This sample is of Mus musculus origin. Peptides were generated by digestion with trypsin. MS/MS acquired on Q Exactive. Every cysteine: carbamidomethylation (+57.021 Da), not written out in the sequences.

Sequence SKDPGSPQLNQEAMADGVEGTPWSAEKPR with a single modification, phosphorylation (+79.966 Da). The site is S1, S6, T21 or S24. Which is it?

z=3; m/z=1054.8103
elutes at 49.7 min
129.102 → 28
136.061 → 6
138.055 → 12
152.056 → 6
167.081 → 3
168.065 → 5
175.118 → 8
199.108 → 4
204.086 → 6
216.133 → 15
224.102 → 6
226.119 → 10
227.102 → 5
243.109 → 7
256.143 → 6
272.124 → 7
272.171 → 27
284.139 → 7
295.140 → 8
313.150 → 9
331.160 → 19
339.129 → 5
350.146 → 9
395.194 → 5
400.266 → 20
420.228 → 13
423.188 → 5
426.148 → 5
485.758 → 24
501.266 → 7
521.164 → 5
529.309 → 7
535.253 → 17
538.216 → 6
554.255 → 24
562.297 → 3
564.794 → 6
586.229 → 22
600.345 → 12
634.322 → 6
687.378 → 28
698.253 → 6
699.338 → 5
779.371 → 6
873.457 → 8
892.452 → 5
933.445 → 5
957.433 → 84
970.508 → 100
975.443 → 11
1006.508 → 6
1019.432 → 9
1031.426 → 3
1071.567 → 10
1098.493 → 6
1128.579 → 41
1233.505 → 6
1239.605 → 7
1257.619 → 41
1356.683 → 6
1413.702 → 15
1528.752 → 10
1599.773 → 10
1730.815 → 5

The fragment evidence, b2 at 216.133 and b3 at 331.160, agrees with S6 but not with S1. There is a fit between y10 at 1128.579, y11 at 1257.619 and y13 at 1413.702 and S6, and none between y10 at 1128.579, y11 at 1257.619 and y13 at 1413.702 and T21. What is seen for y8 at 970.508, y10 at 1128.579 and y11 at 1257.619 fits S6 and does not fit S24. The modified residue is S6: SKDPGS(ph)PQLNQEAMADGVEGTPWSAEKPR.

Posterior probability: 99%
Peak assignments: y8 at 970.508, y18-NH3++ at 957.433, y10 at 1128.579, y11 at 1257.619, y6 at 687.378, y2 at 272.171, b6-H3PO4 at 554.255, y8++ at 485.758, y3 at 400.266, b3 at 331.160, b2 at 216.133, y13 at 1413.702, y5 at 600.345, internal PQ at 226.119, y15 at 1599.773, b3-H2O at 313.150, y7 at 873.457, y1 at 175.118, internal PW at 284.139, internal DGV at 272.124, y11-H2O at 1239.605, internal NQ at 243.109, y4 at 529.309, b8-H3PO4 at 779.371, y12 at 1356.683, internal PW-CO at 256.143, y10++ at 564.794, y16 at 1730.815, b9-H3PO4 at 892.452, b2-NH3 at 199.108